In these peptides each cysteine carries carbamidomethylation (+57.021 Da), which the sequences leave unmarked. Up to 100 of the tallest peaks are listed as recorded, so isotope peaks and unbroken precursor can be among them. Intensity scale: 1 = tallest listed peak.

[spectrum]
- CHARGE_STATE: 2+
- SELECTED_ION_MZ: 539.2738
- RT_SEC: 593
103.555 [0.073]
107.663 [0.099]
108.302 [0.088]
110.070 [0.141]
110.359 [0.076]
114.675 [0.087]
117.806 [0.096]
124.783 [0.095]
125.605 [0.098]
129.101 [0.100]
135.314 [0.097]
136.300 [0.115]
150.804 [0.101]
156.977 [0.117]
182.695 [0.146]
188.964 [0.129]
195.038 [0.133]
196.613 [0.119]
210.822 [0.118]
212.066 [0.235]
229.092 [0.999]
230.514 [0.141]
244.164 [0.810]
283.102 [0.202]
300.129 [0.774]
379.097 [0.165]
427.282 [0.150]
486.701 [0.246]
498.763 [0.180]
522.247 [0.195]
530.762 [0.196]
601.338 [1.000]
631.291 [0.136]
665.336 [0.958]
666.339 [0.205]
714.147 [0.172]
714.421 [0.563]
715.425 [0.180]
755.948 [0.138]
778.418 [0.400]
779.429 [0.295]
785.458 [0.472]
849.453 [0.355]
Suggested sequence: NNAITM[Oxidation]NKR [probable, 90%]
Elemental formula: C42H76N16O15S | Order taken from the database: T5-R9
Assignments: 212.066 (b2-NH3) | 229.092 (b2) | 283.102 (b3-NH3) | 300.129 (b3) | 530.762 (precursor-NH3^2) | 601.338 (y5-CH4SO) | 665.336 (y5) | 666.339 (y5 M+1) | 714.421 (y6-CH4SO) | 715.425 (y6-CH4SO M+1) | 778.418 (y6) | 785.458 (y7-CH4SO) | 849.453 (y7)

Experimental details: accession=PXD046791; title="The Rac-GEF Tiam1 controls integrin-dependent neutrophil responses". The sample derives from Mus musculus. Recorded for this sample: material: neutrophils; treatment: fMLP; bait GST-Rac1-G15A; extract: GST-Rac1-G15A pull-down, high-pH reversed-phase fractions. Enzyme used for proteolysis: trypsin. Instrument: Orbitrap Fusion Lumos; fragmentation: HCD.